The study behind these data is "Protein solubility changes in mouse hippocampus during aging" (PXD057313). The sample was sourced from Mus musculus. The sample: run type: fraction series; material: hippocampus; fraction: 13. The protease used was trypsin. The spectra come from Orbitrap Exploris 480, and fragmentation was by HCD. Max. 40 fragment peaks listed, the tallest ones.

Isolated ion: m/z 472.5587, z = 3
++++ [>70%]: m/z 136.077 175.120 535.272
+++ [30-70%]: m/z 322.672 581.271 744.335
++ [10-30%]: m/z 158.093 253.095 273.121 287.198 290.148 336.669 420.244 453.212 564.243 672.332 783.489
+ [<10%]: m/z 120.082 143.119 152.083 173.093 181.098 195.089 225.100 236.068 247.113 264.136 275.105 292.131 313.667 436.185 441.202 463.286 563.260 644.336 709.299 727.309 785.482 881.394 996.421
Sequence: (tmtpro)-DDHYQYDR [99%]
Elemental formula: C55[13C]7H87N15[15N]2O21
Precursor error: +7.4 ppm
Share of listed intensity explained: 79%
Cleavages seen: 7 of 7
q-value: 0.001
Protein match: Protein piccolo (Pclo, Q9QYX7)
Residues: 2900-2907
Protein's organism: Mus musculus
Precursor neutral mass: 1414.654 Da
Stretches of unproven order: none
Identified fragments:
mz,ion
175.120,y1
290.148,y2
453.212,y3
581.271,y4
744.335,y5
881.394,y6
441.202,y6^2+
996.421,y7
420.244,b1
535.272,b2
672.332,b3
336.669,b3^2+
158.093,y1-17
273.121,y2-17
436.185,y3-17
563.260,y4-18
564.243,y4-17
727.309,y5-17
644.336,a3
225.100,DH-28 internal
253.095,DH internal
264.136,YQ-28 internal
292.131,YQ internal
136.077,Imm-Y